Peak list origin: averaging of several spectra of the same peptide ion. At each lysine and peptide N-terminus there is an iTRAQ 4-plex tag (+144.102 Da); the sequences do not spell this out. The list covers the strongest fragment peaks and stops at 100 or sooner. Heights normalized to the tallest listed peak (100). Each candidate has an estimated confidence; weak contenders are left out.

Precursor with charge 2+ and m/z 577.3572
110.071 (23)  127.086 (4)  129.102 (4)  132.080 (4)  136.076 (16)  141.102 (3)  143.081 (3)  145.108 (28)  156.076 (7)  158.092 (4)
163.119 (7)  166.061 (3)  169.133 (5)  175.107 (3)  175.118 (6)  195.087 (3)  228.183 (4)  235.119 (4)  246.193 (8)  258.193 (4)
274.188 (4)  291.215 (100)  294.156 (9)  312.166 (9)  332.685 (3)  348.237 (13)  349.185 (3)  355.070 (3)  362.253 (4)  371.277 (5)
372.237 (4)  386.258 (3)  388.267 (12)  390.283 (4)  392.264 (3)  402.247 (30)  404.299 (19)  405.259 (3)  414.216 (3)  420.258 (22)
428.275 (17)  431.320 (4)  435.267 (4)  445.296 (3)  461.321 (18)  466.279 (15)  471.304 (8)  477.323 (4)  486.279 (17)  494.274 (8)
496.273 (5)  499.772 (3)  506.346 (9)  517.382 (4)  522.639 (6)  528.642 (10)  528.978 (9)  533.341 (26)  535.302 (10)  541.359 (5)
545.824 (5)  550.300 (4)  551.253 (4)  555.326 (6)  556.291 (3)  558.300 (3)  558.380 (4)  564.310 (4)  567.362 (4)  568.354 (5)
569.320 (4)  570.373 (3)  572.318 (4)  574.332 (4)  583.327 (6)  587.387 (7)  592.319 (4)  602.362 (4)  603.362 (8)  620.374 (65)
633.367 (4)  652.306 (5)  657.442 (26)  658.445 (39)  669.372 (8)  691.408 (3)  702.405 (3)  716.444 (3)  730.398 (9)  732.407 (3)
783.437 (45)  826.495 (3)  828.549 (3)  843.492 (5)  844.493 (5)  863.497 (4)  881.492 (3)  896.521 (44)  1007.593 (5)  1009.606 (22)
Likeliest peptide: ILYSLEK, probability 99%
PTMs: only the fixed ones
Molecular formula: C49[13C]6H92N10[15N]2O14
Explained intensity: 43%
Stretches of unproven order: none
Ions assigned: 291.215 y1, 620.374 y4, 783.437 y5, 896.521 y6, 402.247 y2-H2O, 145.108 tag ion, 533.341 y3, 420.258 y2, 136.076 imm. Y, 506.346 a3, 603.362 b4-H2O, 568.354 prec-H2O++, 371.277 b2, 863.497 b6, 602.362 y4-H2O, 258.193 b1, 274.188 y1-NH3, 716.444 b5-H2O

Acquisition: Sample: Plasmodium falciparum. Fragmentation used: HCD.